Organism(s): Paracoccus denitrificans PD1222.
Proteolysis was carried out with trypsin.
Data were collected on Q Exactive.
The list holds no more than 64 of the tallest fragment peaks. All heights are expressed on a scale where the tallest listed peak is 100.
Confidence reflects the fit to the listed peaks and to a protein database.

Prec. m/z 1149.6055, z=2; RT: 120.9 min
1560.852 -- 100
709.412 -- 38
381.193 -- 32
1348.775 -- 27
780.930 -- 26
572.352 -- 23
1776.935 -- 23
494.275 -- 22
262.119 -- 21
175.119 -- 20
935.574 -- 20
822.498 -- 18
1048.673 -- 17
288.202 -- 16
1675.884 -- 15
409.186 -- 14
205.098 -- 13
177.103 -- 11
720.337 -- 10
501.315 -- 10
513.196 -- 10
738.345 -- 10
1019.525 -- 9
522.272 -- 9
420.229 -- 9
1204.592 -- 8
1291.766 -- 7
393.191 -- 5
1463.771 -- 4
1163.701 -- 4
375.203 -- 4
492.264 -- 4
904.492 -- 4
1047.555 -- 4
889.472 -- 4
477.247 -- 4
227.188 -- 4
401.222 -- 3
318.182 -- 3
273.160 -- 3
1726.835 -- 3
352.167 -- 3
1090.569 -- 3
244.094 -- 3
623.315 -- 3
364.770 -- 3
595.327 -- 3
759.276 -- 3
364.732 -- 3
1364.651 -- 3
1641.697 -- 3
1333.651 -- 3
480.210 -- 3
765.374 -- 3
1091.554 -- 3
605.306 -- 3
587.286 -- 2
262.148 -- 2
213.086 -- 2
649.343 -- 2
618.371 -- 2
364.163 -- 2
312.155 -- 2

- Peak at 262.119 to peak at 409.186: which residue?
  The residue mass of phenylalanine (F) is 147.068, which matches the gap of 147.067.

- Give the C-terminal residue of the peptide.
  Arginine, R.

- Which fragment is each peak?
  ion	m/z
y1 +R	175.119
y2 +L	288.202
y4 +NV	501.315
y5 +A	572.352
y6 +H	709.412
y7 +L	822.498
y8 +L	935.574
y9 +I	1048.673
y10 +D	1163.701
y12 +GA	1291.766
y13 +G	1348.775
y15 +PD	1560.852
y15(2+)	780.930
y16 +D	1675.884
y17 +T	1776.935
y20(2+) +GFL	1047.555
b2 +GF	205.098
b3 +G	262.119
b4 +F	409.186
b5 +L	522.272
b6 +T	623.315
b7 +D	738.345
b17	1726.835
b6-H2O	605.306
b7-H2O	720.337
a2	177.103
a4	381.193
a5	494.275
a6	595.327
DP internal	213.086
GAD internal	244.094
GFL internal	318.182
FGF internal	352.167
PDGGAD internal	513.196

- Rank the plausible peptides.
  GFGFLTDPDGGADILLHANVLR
Posterior probability: 90%

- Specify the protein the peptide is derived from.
  Cold-shock DNA-binding protein family (Pden_0859, A1B0C7), residues 23 to 44.

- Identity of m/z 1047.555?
  The ion observed at m/z 1047.555 is y20(2+). It represents the last 20 residues (GFLTDPDGGADILLHANVLR), charge 2+.

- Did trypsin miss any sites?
  No missed cleavages.

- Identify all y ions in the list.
  y1, y2, y4, y5, y6, y7, y8, y9, y10, y12, y13, y15, y16, y17 and y20.